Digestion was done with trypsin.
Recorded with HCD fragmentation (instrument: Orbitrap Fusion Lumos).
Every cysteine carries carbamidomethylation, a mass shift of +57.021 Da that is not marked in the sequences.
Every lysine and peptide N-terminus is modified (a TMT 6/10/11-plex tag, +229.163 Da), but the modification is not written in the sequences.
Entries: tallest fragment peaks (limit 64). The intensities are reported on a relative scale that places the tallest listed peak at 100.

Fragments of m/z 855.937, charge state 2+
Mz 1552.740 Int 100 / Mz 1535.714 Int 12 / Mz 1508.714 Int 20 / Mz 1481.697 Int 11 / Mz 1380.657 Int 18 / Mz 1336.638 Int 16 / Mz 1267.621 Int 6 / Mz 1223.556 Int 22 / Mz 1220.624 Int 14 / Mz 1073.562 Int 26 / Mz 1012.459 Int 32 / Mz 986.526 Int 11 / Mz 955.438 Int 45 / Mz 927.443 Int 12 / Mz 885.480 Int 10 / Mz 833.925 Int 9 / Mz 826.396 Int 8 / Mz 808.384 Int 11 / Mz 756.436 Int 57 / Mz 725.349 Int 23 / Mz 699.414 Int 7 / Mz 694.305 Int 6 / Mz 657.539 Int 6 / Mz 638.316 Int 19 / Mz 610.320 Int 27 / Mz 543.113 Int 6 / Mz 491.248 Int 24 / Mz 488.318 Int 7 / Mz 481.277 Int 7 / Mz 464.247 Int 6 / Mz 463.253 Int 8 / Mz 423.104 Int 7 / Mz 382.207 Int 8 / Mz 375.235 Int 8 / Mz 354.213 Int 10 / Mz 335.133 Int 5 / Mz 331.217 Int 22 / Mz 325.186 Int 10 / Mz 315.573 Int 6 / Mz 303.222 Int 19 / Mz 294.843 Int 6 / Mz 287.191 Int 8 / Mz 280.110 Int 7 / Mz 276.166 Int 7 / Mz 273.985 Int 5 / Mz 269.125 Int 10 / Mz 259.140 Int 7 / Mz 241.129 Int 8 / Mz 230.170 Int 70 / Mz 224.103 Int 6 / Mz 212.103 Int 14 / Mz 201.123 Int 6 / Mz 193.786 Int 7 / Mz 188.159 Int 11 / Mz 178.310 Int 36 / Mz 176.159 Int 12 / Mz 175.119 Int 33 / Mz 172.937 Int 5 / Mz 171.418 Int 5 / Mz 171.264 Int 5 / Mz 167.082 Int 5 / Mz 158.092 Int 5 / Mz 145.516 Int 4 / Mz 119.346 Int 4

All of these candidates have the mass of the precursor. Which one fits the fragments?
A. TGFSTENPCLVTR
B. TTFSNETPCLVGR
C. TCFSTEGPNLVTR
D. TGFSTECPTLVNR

C

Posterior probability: 0.99
Assignments:
ion	m/z
y(1)-NH3	158.092
y(1)	175.119
internal VT	201.123
internal PN	212.103
tag ion	230.170
y(2)-NH3	259.140
internal GPN	269.125
y(2)	276.166
a(1)	303.222
internal PNL	325.186
b(1)	331.217
y(3)	375.235
internal GPNL	382.207
a(2)	463.253
y(4)	488.318
b(2)	491.248
a(3)	610.320
b(3)	638.316
y(6)	699.414
b(4)	725.349
y(7)	756.436
b(5)-H2O	808.384
b(5)	826.396
y(8)	885.480
a(6)	927.443
b(6)	955.438
y(9)	986.526
b(7)	1012.459
y(10)	1073.562
y(11)	1220.624
b(9)	1223.556
b(10)	1336.638
y(12)	1380.657